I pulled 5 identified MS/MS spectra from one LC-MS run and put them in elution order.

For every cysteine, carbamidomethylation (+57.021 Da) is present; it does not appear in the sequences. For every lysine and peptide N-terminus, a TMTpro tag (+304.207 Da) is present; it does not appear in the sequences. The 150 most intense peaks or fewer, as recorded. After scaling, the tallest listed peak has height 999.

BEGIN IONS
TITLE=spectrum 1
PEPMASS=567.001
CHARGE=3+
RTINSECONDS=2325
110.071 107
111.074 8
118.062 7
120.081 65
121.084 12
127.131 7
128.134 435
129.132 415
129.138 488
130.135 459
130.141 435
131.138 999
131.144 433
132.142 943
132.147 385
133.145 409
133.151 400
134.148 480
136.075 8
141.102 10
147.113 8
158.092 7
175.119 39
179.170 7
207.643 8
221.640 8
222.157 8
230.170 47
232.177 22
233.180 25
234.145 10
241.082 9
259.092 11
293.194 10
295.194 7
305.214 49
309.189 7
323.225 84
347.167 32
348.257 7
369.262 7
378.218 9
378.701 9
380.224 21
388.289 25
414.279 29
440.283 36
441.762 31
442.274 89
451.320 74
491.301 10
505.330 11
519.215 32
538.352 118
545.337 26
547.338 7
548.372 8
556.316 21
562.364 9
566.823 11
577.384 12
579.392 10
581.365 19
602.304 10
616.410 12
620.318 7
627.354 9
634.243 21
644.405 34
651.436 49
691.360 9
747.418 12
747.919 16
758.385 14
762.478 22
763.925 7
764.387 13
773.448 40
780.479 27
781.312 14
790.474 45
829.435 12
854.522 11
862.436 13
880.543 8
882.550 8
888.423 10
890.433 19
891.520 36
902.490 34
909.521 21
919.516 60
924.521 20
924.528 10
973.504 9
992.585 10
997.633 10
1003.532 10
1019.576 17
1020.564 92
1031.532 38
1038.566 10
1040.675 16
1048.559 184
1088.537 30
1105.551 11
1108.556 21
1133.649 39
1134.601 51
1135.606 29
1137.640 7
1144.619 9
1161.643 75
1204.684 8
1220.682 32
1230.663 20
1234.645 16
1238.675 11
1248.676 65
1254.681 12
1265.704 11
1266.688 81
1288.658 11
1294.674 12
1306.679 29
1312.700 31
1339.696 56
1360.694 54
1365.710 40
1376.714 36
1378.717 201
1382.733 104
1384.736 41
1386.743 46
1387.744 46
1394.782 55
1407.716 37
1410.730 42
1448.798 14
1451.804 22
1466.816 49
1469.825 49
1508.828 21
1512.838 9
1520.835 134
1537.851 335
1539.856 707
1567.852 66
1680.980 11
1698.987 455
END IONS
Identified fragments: 451.320 [y1], 538.352 [y2], 651.436 [y3], 780.479 [y4], 909.521 [y5], 1038.566 [y6], 1137.640 [y7], 1238.675 [y8], 562.364 [b2], 790.474 [b4], 919.516 [b5], 1048.559 [b6], 1161.643 [b7], 1248.676 [b8], 545.337 [b2-17], 644.405 [b3-17], 773.448 [b4-17], 902.490 [b5-17], 1031.532 [b6-17], 1144.619 [b7-17], 1230.663 [b8-18], 762.478 [a4], 891.520 [a5], 1020.564 [a6], 1133.649 [a7], 1220.682 [a8], 1698.987 [precursor], 305.214 [whole tag], 127.131 [reporter ion], 128.134 [reporter ion], 129.132 [reporter ion], 129.138 [reporter ion], 130.135 [reporter ion], 130.141 [reporter ion], 131.138 [reporter ion], 131.144 [reporter ion], 132.142 [reporter ion], 132.147 [reporter ion], 133.145 [reporter ion], 133.151 [reporter ion], 134.148 [reporter ion]
Likeliest peptide: RTVEEELSK
Confidence in the match: secure, 99%
Theoretical neutral mass: 1697.9809 Da; Source protein: Protein phosphatase inhibitor 2 (Ppp1r2, P50411)

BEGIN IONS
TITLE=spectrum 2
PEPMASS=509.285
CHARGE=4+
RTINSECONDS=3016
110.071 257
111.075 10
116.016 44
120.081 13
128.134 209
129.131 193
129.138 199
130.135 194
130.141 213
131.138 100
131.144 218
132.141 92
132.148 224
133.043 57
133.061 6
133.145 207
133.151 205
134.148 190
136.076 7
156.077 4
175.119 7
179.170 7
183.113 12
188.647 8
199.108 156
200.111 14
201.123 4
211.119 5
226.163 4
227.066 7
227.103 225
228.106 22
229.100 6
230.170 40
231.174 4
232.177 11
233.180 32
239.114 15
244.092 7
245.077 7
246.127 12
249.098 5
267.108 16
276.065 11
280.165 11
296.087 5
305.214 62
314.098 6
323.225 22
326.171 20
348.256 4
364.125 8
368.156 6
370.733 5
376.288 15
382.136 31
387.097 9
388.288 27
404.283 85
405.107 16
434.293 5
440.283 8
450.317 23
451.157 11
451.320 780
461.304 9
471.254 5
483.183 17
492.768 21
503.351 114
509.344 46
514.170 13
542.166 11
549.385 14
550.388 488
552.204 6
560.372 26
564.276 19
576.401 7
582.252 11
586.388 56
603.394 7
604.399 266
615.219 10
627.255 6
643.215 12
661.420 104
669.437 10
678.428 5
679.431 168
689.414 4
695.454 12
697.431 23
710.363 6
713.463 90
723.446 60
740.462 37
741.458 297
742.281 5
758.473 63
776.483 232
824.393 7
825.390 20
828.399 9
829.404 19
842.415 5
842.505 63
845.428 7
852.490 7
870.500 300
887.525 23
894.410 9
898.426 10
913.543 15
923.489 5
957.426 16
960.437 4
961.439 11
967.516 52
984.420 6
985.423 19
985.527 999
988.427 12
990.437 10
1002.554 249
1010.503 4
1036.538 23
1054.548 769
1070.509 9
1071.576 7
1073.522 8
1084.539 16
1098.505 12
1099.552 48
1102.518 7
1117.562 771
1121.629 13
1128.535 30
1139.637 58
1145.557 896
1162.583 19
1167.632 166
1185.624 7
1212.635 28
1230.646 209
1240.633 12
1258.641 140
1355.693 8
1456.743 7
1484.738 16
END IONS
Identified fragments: 451.320 [y1], 226.163 [y1^2+], 550.388 [y2], 679.431 [y3], 776.483 [y4], 404.283 [b1], 503.351 [b2], 604.399 [b3], 741.458 [b4], 870.500 [b5], 985.527 [b6], 1145.557 [b7], 1258.641 [b8], 1355.693 [b9], 1484.738 [b10], 434.293 [y1-17], 661.420 [y3-18], 758.473 [y4-18], 586.388 [b3-18], 723.446 [b4-18], 852.490 [b5-18], 967.516 [b6-18], 564.276 [b7-18^2+], 1240.633 [b8-18], 376.288 [a1], 576.401 [a3], 713.463 [a4], 842.505 [a5], 1117.562 [a7], 1230.646 [a8], 1456.743 [a10], 183.113 [internal VT-18], 199.108 [internal PE-28], 201.123 [internal VT], 211.119 [internal TH-28], 227.066 [internal ED-18], 227.103 [internal PE], 239.114 [internal TH], 245.077 [internal ED], 249.098 [internal HE-18], 267.108 [internal HE], 276.065 [internal DC], 326.171 [internal PEV], 364.125 [internal HED-18], 368.156 [internal THE], 382.136 [internal HED], 387.097 [internal EDC-18], 405.107 [internal EDC], 483.183 [internal THED], 542.166 [internal HEDC], 110.071 [imm H], 133.043 [imm C(cam)], 305.214 [whole tag], 128.134 [reporter ion], 129.131 [reporter ion], 129.138 [reporter ion], 130.135 [reporter ion], 130.141 [reporter ion], 131.138 [reporter ion], 131.144 [reporter ion], 132.141 [reporter ion], 132.148 [reporter ion], 133.145 [reporter ion], 133.151 [reporter ion], 134.148 [reporter ion], 111.075 [imm H isotope], 200.111 [internal PE-28 isotope], 228.106 [internal PE isotope]
Likeliest peptide: VVTHEDCIPEVK
Confidence in the match: secure, 99%
Theoretical neutral mass: 2033.1113 Da; Source protein: Inositol 1,4,5-trisphosphate-gated calcium channel ITPR1 (Itpr1, P29994)

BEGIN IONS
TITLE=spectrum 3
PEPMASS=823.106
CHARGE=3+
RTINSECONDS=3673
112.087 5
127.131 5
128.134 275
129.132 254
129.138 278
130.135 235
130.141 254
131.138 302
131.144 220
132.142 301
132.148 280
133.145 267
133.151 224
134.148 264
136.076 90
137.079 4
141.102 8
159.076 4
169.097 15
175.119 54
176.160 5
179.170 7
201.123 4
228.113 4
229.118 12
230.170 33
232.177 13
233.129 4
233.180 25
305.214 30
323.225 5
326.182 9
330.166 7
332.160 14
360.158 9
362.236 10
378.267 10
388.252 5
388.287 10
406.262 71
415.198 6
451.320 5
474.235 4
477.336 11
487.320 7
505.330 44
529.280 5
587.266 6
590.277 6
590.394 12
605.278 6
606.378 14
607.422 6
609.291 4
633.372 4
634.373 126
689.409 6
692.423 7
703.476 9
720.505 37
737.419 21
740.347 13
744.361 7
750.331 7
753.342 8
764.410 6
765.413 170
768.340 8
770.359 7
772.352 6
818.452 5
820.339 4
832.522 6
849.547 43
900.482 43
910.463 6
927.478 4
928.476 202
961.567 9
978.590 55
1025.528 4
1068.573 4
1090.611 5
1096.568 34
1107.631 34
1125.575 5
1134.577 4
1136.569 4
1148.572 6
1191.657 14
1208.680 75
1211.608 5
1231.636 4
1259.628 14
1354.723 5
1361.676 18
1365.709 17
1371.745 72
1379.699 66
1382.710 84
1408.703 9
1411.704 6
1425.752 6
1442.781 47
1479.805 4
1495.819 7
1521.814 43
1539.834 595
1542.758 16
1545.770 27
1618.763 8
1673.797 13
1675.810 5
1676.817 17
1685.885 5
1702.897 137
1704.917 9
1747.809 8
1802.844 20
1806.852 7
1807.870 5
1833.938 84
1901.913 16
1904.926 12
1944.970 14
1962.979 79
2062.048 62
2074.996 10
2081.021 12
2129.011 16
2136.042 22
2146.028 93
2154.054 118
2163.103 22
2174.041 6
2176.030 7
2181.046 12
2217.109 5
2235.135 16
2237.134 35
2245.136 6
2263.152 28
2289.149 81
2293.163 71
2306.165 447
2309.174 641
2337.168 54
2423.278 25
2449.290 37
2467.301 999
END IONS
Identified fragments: 175.119 [y1], 607.422 [y2], 720.505 [y3], 849.547 [y4], 978.590 [y5], 1107.631 [y6], 1208.680 [y7], 1371.745 [y8], 1442.781 [y9], 1539.834 [y10], 1702.897 [y11], 1833.938 [y12], 1962.979 [y13], 2062.048 [y14], 406.262 [b1], 505.330 [b2], 634.373 [b3], 765.413 [b4], 928.476 [b5], 1025.528 [b6], 1096.568 [b7], 1259.628 [b8], 1618.763 [b11], 1747.809 [b12], 590.394 [y2-17], 703.476 [y3-17], 832.522 [y4-17], 961.567 [y5-17], 1090.611 [y6-17], 1191.657 [y7-17], 1354.723 [y8-17], 1425.752 [y9-17], 1521.814 [y10-18], 1685.885 [y11-17], 1944.970 [y13-18], 487.320 [b2-18], 910.463 [b5-18], 378.267 [a1], 477.336 [a2], 606.378 [a3], 737.419 [a4], 900.482 [a5], 1068.573 [a7], 1231.636 [a8], 2467.301 [precursor], 141.102 [internal PA-28], 169.097 [internal PA], 201.123 [internal VE-28], 229.118 [internal VE], 332.160 [internal YPA], 360.158 [internal VEM], 112.087 [imm R-17], 136.076 [imm Y], 305.214 [whole tag], 127.131 [reporter ion], 128.134 [reporter ion], 129.132 [reporter ion], 129.138 [reporter ion], 130.135 [reporter ion], 130.141 [reporter ion], 131.138 [reporter ion], 131.144 [reporter ion], 132.142 [reporter ion], 132.148 [reporter ion], 133.145 [reporter ion], 133.151 [reporter ion], 134.148 [reporter ion], 137.079 [imm Y isotope]
Likeliest peptide: TVEMYPAYTEEELKR
Confidence in the match: secure, 99%
Theoretical neutral mass: 2466.2962 Da; Source protein: Nucleobindin-1 (Nucb1, Q63083)

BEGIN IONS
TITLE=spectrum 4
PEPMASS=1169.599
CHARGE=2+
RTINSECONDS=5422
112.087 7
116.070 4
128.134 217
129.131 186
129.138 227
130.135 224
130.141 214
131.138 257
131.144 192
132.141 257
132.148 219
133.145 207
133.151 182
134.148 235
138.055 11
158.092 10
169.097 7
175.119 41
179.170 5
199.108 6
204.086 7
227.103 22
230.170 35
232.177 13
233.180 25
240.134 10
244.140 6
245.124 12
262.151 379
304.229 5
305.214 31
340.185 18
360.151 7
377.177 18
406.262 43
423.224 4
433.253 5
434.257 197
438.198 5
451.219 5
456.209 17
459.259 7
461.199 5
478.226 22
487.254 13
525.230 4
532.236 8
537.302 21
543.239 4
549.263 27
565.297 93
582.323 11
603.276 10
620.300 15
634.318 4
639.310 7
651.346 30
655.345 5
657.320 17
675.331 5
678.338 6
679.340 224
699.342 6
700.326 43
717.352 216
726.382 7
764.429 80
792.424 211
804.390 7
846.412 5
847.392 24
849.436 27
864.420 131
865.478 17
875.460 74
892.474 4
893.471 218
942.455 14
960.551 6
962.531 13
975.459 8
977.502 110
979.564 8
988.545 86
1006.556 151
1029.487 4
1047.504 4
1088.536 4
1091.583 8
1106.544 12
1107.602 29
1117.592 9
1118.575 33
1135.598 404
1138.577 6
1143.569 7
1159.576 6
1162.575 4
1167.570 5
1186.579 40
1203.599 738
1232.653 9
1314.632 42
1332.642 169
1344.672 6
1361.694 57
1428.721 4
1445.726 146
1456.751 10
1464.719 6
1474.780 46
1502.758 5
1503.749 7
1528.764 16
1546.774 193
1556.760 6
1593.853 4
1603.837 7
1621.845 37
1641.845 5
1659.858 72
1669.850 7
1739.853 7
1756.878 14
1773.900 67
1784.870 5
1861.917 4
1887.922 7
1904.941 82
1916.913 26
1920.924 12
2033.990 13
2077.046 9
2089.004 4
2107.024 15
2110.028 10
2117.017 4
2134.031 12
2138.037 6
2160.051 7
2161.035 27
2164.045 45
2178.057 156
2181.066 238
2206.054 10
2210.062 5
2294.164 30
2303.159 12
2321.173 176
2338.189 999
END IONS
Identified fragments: 175.119 [y1], 262.151 [y2], 377.177 [y3], 478.226 [y4], 549.263 [y5], 620.300 [y6], 717.352 [y7], 864.420 [y8], 977.502 [y9], 1106.544 [y10], 1203.599 [y11], 1332.642 [y12], 1445.726 [y13], 1546.774 [y14], 1659.858 [y15], 1773.900 [y16], 1904.941 [y17], 434.257 [b1], 565.297 [b2], 679.340 [b3], 792.424 [b4], 893.471 [b5], 1006.556 [b6], 1135.598 [b7], 1232.653 [b8], 1361.694 [b9], 1474.780 [b10], 1621.845 [b11], 2077.046 [b16], 158.092 [y1-17], 244.140 [y2-18], 245.124 [y2-17], 360.151 [y3-17], 461.199 [y4-17], 532.236 [y5-17], 603.276 [y6-17], 699.342 [y7-18], 700.326 [y7-17], 846.412 [y8-18], 847.392 [y8-17], 1088.536 [y10-18], 1186.579 [y11-17], 1314.632 [y12-18], 1528.764 [y14-18], 1641.845 [y15-18], 1756.878 [y16-17], 1887.922 [y17-17], 875.460 [b5-18], 988.545 [b6-18], 1117.592 [b7-18], 1118.575 [b7-17], 1344.672 [b9-17], 1603.837 [b11-18], 406.262 [a1], 537.302 [a2], 651.346 [a3], 764.429 [a4], 865.478 [a5], 1107.602 [a7], 1593.853 [a11], 2338.189 [precursor], 169.097 [internal PA], 199.108 [internal EP-28], 227.103 [internal EP], 240.134 [internal PAA], 340.185 [internal LEP], 456.209 [internal PAATD], 487.254 [internal PEIF], 543.239 [internal PAATDS], 655.345 [internal PEIFPA], 112.087 [imm R-17], 305.214 [whole tag], 128.134 [reporter ion], 129.131 [reporter ion], 129.138 [reporter ion], 130.135 [reporter ion], 130.141 [reporter ion], 131.138 [reporter ion], 131.144 [reporter ion], 132.141 [reporter ion], 132.148 [reporter ion], 133.145 [reporter ion], 133.151 [reporter ion], 134.148 [reporter ion]
Likeliest peptide: EMNLTLEPEIFPAATDSR
Confidence in the match: secure, 99%
Theoretical neutral mass: 2337.1847 Da

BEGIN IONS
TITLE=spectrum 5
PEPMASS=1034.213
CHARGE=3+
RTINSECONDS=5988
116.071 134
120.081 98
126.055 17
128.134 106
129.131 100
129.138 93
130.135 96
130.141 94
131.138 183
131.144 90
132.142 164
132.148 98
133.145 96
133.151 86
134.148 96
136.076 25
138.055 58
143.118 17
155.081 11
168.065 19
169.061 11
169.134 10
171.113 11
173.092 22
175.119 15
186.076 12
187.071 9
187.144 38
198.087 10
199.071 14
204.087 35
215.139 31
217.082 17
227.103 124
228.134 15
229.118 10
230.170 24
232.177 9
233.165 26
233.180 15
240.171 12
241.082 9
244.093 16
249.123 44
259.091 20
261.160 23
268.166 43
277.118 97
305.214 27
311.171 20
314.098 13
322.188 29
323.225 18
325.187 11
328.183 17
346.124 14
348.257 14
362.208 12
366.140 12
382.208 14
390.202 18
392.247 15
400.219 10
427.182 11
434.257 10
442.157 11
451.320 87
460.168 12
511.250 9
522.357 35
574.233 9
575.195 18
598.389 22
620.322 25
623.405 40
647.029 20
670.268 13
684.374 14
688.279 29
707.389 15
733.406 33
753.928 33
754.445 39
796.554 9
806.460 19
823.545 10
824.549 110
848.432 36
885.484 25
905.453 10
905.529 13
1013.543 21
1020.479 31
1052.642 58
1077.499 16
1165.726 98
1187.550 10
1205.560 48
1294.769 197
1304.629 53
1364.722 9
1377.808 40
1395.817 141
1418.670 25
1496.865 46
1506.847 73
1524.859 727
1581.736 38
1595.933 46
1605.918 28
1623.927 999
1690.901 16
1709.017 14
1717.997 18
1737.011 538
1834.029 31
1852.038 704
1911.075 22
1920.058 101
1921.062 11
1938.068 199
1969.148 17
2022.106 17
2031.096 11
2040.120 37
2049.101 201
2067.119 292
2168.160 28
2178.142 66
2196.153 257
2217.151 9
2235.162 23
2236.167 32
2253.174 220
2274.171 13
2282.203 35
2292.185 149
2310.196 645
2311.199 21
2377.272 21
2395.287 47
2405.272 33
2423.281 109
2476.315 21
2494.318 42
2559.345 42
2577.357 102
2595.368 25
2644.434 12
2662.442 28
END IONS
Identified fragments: 116.071 [y1], 392.247 [b1], 824.549 [b2], 1052.642 [b4], 1165.726 [b5], 1294.769 [b6], 1395.817 [b7], 1524.859 [b8], 1623.927 [b9], 1737.011 [b10], 1852.038 [b11], 227.103 [y2-18], 1377.808 [b7-18], 1506.847 [b8-18], 753.928 [b8-18^2+], 1605.918 [b9-18], 1834.029 [b11-18], 796.554 [a2], 1496.865 [a8], 1595.933 [a9], 1709.017 [a10], 143.118 [internal GL-28], 155.081 [internal AT-18], 169.061 [internal EG-18], 171.113 [internal GL], 173.092 [internal AT], 187.071 [internal EG], 187.144 [internal TI-28], 199.071 [internal SE-18], 215.139 [internal TI], 217.082 [internal SE], 228.134 [internal GGL], 229.118 [internal EV], 233.165 [internal IF-28], 241.082 [internal EE-18], 244.093 [internal EGG], 249.123 [internal FE-28], 259.091 [internal EE], 261.160 [internal IF], 277.118 [internal FE], 346.124 [internal SEE], 362.208 [internal TIF], 390.202 [internal IFE], 120.081 [imm F], 305.214 [whole tag], 128.134 [reporter ion], 129.131 [reporter ion], 129.138 [reporter ion], 130.135 [reporter ion], 130.141 [reporter ion], 131.138 [reporter ion], 131.144 [reporter ion], 132.142 [reporter ion], 132.148 [reporter ion], 133.145 [reporter ion], 133.151 [reporter ion], 134.148 [reporter ion]
Likeliest peptide: SKPMLETEVLDSEEGGLATIFEP
Confidence in the match: secure, 99%
Theoretical neutral mass: 3099.6183 Da; Source protein: Exportin-5 (Xpo5, A0A8I6AKL8)

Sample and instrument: This sample is of Rattus norvegicus origin. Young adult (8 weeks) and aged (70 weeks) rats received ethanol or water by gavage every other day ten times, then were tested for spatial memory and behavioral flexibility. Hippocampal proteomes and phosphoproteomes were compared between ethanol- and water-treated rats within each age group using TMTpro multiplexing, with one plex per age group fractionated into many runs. Experimental condition: material: hippocampus; time: aged (70 weeks old at start); tmt mix: ethanol gavage and water gavage rats; fraction: 20. Protease used: trypsin. Mass spectrometer: Q Exactive HF.